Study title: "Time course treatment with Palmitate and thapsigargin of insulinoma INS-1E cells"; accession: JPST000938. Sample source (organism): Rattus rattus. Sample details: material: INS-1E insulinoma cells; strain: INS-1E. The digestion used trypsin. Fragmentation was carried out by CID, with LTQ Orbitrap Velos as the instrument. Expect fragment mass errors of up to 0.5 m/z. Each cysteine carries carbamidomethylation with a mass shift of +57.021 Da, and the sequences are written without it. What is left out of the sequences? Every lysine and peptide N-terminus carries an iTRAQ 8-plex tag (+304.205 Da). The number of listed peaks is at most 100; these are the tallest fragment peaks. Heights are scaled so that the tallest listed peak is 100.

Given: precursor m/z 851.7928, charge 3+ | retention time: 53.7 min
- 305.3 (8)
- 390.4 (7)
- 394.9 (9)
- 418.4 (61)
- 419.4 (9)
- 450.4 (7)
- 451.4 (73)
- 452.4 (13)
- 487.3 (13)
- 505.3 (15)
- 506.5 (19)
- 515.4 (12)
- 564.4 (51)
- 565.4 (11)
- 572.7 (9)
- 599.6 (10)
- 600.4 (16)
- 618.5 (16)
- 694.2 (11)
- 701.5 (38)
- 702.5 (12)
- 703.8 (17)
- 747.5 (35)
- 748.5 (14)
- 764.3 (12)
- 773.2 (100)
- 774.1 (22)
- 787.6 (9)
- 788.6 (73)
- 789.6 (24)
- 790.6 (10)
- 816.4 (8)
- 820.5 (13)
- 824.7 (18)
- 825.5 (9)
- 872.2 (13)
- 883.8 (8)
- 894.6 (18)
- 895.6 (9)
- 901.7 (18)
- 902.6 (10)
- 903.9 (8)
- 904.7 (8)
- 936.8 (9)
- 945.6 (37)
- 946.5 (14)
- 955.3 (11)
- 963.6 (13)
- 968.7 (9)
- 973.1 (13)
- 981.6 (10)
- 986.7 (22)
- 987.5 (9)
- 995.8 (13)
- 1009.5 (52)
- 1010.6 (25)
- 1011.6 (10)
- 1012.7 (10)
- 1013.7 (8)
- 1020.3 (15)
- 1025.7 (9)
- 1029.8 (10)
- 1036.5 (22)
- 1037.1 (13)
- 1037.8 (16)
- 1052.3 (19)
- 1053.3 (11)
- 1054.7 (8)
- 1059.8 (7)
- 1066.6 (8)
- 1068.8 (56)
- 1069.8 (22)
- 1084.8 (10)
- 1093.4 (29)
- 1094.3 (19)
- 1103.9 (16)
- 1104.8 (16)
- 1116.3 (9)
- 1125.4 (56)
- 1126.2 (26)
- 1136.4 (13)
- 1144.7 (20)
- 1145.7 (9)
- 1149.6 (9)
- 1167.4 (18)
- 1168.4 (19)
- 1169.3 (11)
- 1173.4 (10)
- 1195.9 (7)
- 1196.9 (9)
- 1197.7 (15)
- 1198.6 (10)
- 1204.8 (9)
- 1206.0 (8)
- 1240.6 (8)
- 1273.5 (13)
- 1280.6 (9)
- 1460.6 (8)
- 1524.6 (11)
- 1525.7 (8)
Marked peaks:
m/z 451.4: y1
m/z 564.4: y2
m/z 701.5: y3
m/z 788.6: y4
m/z 394.9: y4++
m/z 901.7: y5
m/z 1029.8: y6
m/z 1144.7: y7
m/z 694.2: y9++
m/z 773.2: y11++
m/z 903.9: y13++
m/z 968.7: y14++
m/z 1068.8: y16++
m/z 418.4: b1
m/z 618.5: b3
m/z 747.5: b4
m/z 894.6: b5
m/z 1009.5: b6
m/z 1066.6: b7
m/z 995.8: b15++
m/z 1052.3: b16++
m/z 1059.8: y16-H2O++
m/z 487.3: b2-H2O
m/z 600.4: b3-H2O
m/z 1149.6: b8-H2O
m/z 390.4: a1
m/z 505.3: b2 or b6++
m/z 419.4: b1 13C
m/z 452.4: y1 13C
m/z 565.4: y2 13C
m/z 702.5: y3 13C
m/z 748.5: b4 13C
m/z 789.6: y4 13C
m/z 895.6: b5 13C
m/z 902.6: y5 13C
m/z 1010.6: b6 13C
m/z 1145.7: y7 13C
Call: ISIEM[Oxidation]N[Deamidated]GTLEDQLSHLK
Estimated probability: 0.99
Also possible: none
Molecular formula: C96[13C]14H185N27[15N]2O37S | Monoisotopic mass: 2552.3617 Da | Mass error: -2.0 ppm | Matched intensity: 51% | Backbone bonds with an ion: 14 of 16 | Observed mass: 2552.357 Da